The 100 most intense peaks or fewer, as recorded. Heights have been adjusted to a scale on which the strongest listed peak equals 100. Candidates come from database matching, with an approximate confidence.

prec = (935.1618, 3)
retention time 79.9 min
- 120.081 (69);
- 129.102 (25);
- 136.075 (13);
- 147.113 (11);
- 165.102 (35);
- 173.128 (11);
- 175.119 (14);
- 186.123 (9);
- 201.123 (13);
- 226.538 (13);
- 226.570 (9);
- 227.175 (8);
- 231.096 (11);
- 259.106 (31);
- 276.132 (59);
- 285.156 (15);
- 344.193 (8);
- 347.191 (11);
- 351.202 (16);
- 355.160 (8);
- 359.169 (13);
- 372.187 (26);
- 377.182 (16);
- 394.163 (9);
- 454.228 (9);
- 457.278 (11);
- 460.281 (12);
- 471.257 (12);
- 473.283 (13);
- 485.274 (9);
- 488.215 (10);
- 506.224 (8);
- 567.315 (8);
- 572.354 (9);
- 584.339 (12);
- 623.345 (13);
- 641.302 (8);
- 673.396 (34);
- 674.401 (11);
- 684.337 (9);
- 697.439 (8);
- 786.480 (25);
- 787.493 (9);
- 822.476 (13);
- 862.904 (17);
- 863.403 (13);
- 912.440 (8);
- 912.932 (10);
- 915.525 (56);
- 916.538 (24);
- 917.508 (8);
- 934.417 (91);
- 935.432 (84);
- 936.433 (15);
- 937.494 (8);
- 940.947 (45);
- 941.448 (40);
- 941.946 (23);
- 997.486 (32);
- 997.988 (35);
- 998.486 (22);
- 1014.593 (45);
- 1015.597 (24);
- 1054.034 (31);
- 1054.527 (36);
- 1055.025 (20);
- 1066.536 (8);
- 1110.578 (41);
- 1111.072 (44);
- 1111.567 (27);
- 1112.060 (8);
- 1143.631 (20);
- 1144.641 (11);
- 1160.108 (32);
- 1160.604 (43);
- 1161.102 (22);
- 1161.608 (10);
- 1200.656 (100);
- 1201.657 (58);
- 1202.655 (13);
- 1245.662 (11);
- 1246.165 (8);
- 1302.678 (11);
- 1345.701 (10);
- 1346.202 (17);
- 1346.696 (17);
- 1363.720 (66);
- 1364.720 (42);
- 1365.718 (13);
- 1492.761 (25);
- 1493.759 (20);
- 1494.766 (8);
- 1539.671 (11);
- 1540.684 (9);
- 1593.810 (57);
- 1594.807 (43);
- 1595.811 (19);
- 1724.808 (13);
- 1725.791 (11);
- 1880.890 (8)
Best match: ISNGLVILLGVGKDDNEEDAKYLAEK
Conf.: secure
Other possibilities: nothing close
Mods: none
Chemical formula: C123H203N31O43
Error: -0.5 ppm
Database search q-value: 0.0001
Protein match: D-aminoacyl-tRNA deacylase (dtd, H9UD46)
Position in protein: 23-48
Measured neutral mass: 2802.464 Da
Order taken from the database: N3-G4, G12-K13, D14-E17, A20-K21, A24-E25
Ions assigned: 147.113 = y1; 347.191 = y3; 460.281 = y4; 623.345 = y5; 822.476 = y7; 937.494 = y8; 1066.536 = y9; 1539.671 = y13; 1724.808 = y15; 862.904 = y15^2+; 912.440 = y16^2+; 1880.890 = y17; 940.947 = y17^2+; 997.486 = y18^2+; 1054.034 = y19^2+; 1110.578 = y20^2+; 1160.108 = y21^2+; 1345.701 = y25^2+; 201.123 = b2; 372.187 = b4; 485.274 = b5; 584.339 = b6; 129.102 = y1-H2O; 355.160 = b4-NH3; 567.315 = b6-NH3; 173.128 = a2; 344.193 = a4; 457.278 = a5; 259.106 = internal SNG; 285.156 = internal NGL; 136.075 = immonium Y; 863.403 = y15^2+ 13C; 941.448 = y17^2+ 13C; 941.946 = y17^2+ 13C2; 997.988 = y18^2+ 13C; 998.486 = y18^2+ 13C2; 1054.527 = y19^2+ 13C; 1055.025 = y19^2+ 13C2; 1111.072 = y20^2+ 13C; 1111.567 = y20^2+ 13C2; 1112.060 = y20^2+ 13C3; 1160.604 = y21^2+ 13C; 1161.102 = y21^2+ 13C2; 1161.608 = y21^2+ 13C3; 1346.202 = y25^2+ 13C; 1346.696 = y25^2+ 13C2; 1540.684 = y13 13C
Probably co-isolated: FQTEYGEVEITVNAIR (2+, m/z 934.97): 175.119 = y1; 276.132 = b2; 377.182 = b3; 473.283 = y4; 506.224 = b4; 572.354 = y5; 673.396 = y6; 786.480 = y7; 915.525 = y8; 1014.593 = y9; 1143.631 = y10; 1200.656 = y11; 1363.720 = y12; 1492.761 = y13; 1593.810 = y14

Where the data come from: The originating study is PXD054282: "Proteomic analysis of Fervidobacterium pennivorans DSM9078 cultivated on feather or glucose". Sample origin: Fervidobacterium pennivorans DSM 9078. Sample details: strain: DSM 9078; genome: CP003260. Protease: trypsin. What were the spectra measured on? Orbitrap Exploris 480.